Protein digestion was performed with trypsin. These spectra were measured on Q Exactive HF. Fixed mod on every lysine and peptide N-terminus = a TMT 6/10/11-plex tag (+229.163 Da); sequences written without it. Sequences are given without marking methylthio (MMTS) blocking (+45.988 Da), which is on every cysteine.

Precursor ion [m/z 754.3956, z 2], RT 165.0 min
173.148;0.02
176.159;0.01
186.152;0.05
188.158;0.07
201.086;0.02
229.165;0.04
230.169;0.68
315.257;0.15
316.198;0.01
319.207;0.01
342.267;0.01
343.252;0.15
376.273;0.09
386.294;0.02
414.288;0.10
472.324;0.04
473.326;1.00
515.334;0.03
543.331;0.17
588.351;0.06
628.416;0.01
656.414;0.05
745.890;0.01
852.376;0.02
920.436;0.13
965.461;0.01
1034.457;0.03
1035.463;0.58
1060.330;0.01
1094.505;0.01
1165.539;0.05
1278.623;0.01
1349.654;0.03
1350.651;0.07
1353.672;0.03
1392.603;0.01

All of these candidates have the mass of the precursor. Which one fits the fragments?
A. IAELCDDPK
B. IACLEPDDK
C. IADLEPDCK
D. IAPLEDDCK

A fits best. In terms of matched b and y ions, the counts are 13 for A, 5 for B, 5 for C and 5 for D.

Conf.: 99%
Assignments:
473.326: y2
230.169: cleaved tag
1035.463: b7
543.331: b3
343.252: b1
315.257: a1
920.436: b6
414.288: b2
376.273: y1
588.351: y3
656.414: b4
1165.539: y8
515.334: a3
201.086: int. AE
852.376: y5
386.294: a2
965.461: y6
1094.505: y7
628.416: a4